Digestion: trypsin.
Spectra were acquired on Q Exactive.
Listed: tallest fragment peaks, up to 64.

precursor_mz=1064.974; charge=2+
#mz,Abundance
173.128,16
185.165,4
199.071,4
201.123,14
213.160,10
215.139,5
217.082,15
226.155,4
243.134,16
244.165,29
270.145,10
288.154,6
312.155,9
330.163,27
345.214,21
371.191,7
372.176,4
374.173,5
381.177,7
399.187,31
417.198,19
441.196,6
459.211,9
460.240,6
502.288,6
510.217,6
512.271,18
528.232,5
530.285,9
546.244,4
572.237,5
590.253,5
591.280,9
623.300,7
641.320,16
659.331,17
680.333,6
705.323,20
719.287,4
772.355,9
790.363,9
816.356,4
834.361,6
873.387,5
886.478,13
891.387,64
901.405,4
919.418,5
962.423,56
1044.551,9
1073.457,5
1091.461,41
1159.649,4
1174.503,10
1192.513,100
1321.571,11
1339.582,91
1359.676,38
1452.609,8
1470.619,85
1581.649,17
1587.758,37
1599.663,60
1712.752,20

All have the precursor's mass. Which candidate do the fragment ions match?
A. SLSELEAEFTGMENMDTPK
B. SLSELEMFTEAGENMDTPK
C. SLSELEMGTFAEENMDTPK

It's B: SLSELEMFTEAGENMDTPK. Ion types: b and y; matched: 14 for A, 19 for B and 16 for C.

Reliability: 99%
Fragment ions: 244.165: y2+ +PK; 345.214: y3+ +T; 460.240: y4+ +D; 591.280: y5+ +M; 705.323: y6+ +N; 834.361: y7+ +E; 891.387: y8+ +G; 962.423: y9+ +A; 1091.461: y10+ +E; 1192.513: y11+ +T; 1339.582: y12+ +F; 1470.619: y13+ +M; 1599.663: y14+ +E; 1712.752: y15+ +L; 201.123: b2+ +SL; 288.154: b3+ +S; 417.198: b4+ +E; 530.285: b5+ +L; 790.363: b7+ +EM; 226.155: y2-H2O+; 816.356: y7-H2O+; 1073.457: y10-H2O+; 1174.503: y11-H2O+; 1321.571: y12-H2O+; 1452.609: y13-H2O+; 1581.649: y14-H2O+; 270.145: b3-H2O+; 399.187: b4-H2O+; 512.271: b5-H2O+; 772.355: b7-H2O+; 919.418: b8-H2O+; 173.128: a2+; 502.288: a5+; 199.071: internal SE-H2O; 215.139: internal EL-CO; 217.082: internal SE; 243.134: internal EL; 312.155: internal LSE-H2O; 330.163: internal LSE; 372.176: internal ELE; 374.173: internal LEM; 459.211: internal SELE